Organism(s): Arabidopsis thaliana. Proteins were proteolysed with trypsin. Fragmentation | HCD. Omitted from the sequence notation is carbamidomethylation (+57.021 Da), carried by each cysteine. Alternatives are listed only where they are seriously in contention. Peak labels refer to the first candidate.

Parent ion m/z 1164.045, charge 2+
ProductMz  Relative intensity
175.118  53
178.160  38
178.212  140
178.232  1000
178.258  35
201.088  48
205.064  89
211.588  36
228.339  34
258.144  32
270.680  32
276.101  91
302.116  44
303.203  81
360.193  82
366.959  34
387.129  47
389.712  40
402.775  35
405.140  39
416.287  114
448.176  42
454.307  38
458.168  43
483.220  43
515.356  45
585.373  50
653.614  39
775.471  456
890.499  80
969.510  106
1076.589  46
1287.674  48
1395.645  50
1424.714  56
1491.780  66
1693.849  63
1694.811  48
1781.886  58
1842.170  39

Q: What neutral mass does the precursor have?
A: Computed: 2326.075 Da. Method: (m/z − 1.00728) × 2.

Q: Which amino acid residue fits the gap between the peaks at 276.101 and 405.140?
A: The peaks are 129.039 apart, matching glutamate (E) with residue mass 129.043.

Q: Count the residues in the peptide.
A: It has 22 residues.

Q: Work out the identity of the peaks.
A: 205.064 -> b2, 276.101 -> b3, 303.203 -> y3, 360.193 -> internal-PYV, 387.129 -> b4-H2O, 405.140 -> b4, 416.287 -> y4, 458.168 -> b5-H2O, 483.220 -> b6-CH4SO, 515.356 -> y5, 775.471 -> y7, 890.499 -> y8, 1076.589 -> y9, 1491.780 -> y13, 1693.849 -> y15

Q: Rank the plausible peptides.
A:
1) GM(ox)AEAASSDTNLSWDPYVLGVK (confidence 0.99)

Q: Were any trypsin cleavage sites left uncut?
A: None.

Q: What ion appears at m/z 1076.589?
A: The peak at m/z 1076.589 belongs to y9, i.e. the last 9 residues (WDPYVLGVK), charge 1+.